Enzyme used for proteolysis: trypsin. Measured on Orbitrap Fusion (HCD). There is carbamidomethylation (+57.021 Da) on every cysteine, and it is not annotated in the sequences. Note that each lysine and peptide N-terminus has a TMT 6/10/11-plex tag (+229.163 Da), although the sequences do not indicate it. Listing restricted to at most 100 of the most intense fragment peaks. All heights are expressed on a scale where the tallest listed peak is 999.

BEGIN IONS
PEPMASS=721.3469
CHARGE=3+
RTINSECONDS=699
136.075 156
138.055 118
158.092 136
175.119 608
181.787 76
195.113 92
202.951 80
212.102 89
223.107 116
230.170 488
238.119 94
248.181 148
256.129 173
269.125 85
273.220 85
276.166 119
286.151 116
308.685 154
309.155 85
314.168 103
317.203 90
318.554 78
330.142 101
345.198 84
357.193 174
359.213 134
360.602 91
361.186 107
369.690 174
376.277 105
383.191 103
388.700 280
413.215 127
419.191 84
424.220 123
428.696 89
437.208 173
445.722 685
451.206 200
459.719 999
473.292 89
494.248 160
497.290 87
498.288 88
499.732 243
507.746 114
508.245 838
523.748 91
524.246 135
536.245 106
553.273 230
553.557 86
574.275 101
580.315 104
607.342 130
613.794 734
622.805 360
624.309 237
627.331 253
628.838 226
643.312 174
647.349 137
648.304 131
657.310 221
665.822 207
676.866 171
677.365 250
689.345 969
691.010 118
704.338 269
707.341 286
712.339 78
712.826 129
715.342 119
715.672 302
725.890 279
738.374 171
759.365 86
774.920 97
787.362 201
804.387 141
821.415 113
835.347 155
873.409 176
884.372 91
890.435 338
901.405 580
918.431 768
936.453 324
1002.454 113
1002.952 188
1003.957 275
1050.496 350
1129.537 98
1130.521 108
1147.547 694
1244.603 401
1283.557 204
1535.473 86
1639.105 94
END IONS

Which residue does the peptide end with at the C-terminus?
It is arginine (R).

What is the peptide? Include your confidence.
ERECNPPNSQPASYQR - confident, 99%

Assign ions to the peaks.
136.075 → immonium Y
158.092 → y1-NH3
175.119 → y1
195.113 → int. PP
212.102 → int. NP
230.170 → cleaved tag
238.119 → int. PAS-H2O
256.129 → int. PAS
286.151 → y2-NH3
309.155 → int. NPP
314.168 → b3-NH3^2
330.142 → int. NSQ
359.213 → b1
361.186 → y6^2
419.191 → int. PASY
451.206 → b5-NH3^2
459.719 → b5^2
498.288 → b2-NH3
499.732 → b6-NH3^2
508.245 → b6^2
524.246 → int. PPNSQ
536.245 → y4-NH3
553.273 → y4
574.275 → y10^2
613.794 → b8^2
622.805 → y11^2
624.309 → y5
627.331 → b3-NH3
648.304 → b9-H2O^2
657.310 → b9^2
704.338 → y6-NH3
712.339 → b10-H2O^2
712.826 → b10-NH3^2
715.342 → prec-H2O^3
715.672 → prec-NH3^3
787.362 → b4-NH3
804.387 → b4
890.435 → a5
901.405 → b5-NH3
918.431 → b5
936.453 → y8
1050.496 → y9
1129.537 → y10-H2O
1130.521 → y10-NH3
1147.547 → y10
1244.603 → y11

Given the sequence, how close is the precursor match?
The computed m/z is 721.3464; the error is therefore +0.7 ppm.

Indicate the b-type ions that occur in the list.
b1, b4, b5, b6, b8 and b9.